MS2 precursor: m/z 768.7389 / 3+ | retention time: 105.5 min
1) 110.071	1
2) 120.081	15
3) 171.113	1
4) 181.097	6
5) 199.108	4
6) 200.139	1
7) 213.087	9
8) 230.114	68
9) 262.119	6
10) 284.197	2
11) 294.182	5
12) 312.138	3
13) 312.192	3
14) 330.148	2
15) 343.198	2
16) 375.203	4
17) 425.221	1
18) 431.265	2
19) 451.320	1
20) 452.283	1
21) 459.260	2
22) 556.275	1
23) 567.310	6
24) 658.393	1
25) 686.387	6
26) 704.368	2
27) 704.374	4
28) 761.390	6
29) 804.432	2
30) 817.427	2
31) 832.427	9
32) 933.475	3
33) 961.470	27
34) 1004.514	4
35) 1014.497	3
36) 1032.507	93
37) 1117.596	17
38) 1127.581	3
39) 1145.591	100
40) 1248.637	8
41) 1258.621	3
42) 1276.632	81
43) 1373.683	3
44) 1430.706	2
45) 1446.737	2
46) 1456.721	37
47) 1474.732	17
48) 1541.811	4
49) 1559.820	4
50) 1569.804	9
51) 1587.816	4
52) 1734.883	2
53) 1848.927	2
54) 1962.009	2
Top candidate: [TMTpro]-FDHGAEAIMPTIFNLIPN [99%]
PTMs: a TMTpro tag on the N-terminus; Chemical formula: C100[13C]7H163N23[15N]2O29S; Theoretical neutral mass: 2303.1945 Da; Precursor error: +0.2 ppm; Source protein: Cytoplasmic linker associated protein 1 (Clasp1, F1LNQ9); Specificity: one end was not made by the enzyme; Residues whose order the peaks leave open: P17-N18
Peak identities: 110.071 -> imm. H, 120.081 -> imm. F, 171.113 -> PT-CO internal, 181.097 -> PT-H2O internal, 199.108 -> PT internal, 213.087 -> y2-NH3, 230.114 -> y2, 262.119 -> FN internal, 294.182 -> PTI-H2O internal, 312.138 -> MPT-H2O internal, 312.192 -> PTI internal, 330.148 -> MPT internal, 343.198 -> y3, 375.203 -> IFN internal, 452.283 -> b1, 459.260 -> PTIF internal, 567.310 -> b2, 686.387 -> PTIFNL internal, 704.368 -> b3, 761.390 -> b4, 804.432 -> a5, 832.427 -> b5, 933.475 -> a6, 961.470 -> b6, 1004.514 -> a7, 1014.497 -> b7-H2O, 1032.507 -> b7, 1117.596 -> a8, 1127.581 -> b8-H2O, 1145.591 -> b8, 1248.637 -> a9, 1258.621 -> b9-H2O, 1276.632 -> b9, 1373.683 -> b10, 1446.737 -> a11, 1456.721 -> b11-H2O, 1474.732 -> b11, 1559.820 -> a12, 1569.804 -> b12-H2O, 1587.816 -> b12, 1734.883 -> b13, 1848.927 -> b14, 1962.009 -> b15

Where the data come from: The sample was taken from Rattus norvegicus. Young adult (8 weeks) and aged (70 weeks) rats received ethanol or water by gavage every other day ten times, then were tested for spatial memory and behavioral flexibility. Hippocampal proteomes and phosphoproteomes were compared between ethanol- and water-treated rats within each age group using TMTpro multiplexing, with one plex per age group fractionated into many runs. Conditions of this sample: material: hippocampus; time: young adult (8 weeks old at start); tmt mix: ethanol gavage and water gavage rats; fraction: 13. The enzyme used for digestion was trypsin. Instrument used: Q Exactive HF.